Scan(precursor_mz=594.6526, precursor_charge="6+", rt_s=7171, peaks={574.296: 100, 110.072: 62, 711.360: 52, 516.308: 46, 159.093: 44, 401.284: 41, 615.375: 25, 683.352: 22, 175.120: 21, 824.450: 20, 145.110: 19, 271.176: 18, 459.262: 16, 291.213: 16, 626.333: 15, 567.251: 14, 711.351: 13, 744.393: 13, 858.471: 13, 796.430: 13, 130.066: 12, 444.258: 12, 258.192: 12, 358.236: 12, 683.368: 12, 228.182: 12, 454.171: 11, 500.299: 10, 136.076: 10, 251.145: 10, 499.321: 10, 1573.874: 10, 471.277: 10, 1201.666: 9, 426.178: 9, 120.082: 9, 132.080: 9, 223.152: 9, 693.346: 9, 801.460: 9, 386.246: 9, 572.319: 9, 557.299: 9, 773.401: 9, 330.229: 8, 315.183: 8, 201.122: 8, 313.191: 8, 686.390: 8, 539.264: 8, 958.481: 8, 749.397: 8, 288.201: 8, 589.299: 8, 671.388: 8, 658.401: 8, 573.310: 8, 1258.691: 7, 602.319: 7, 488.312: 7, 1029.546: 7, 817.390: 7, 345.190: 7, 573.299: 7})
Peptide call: [iTRAQ4plex]-LSGGDHLHTGTVVGK[iTRAQ4plex]LEGDRASTQGWVDLLR [0.90]
Mods: an iTRAQ 4-plex tag on the N-terminus and an iTRAQ 4-plex tag on K15 | Molecular formula: C149[13C]6H252N46[15N]2O48 | Calculated monoisotopic mass: 3561.8896 Da | Mass error: -4.9 ppm | Share of listed intensity explained: 53% | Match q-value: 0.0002 | From protein: Ribulose bisphosphate carboxylase large chain 1 (cbbL1, B7JB30) | Position in protein: 313-343 | Taxon: Acidithiobacillus ferrooxidans | Neutral mass: 3561.872 Da | Order not shown by the fragments: S2-G4, H8-R20, A21-Q24
Peak assignments: 110.072 is imm(H), 145.110 is cleaved tag, 159.093 is imm(W), 175.120 is y1, 201.122 is internal TV, 258.192 is b1, 271.176 is y2-NH3, 288.201 is y2, 401.284 is y3, 459.262 is b4, 516.308 is y4, 574.296 is b5, 615.375 is y5, 683.352 is a6, 693.346 is b6-H2O, 711.351 is b6, 773.401 is b20+++, 801.460 is y6, 824.450 is b7, 858.471 is y7

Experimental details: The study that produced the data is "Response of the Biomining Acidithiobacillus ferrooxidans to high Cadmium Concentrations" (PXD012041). The sample is from Acidithiobacillus ferrooxidans ATCC 53993. The sample: strain: ATCC 53993; material: cells; itraq mix: control (114), adapted to 100 mM CdSO4 (115), 60 min shock in 75 mM CdSO4 (116). Digest: trypsin. The experiment used TripleTOF 5600 as its mass spectrometer.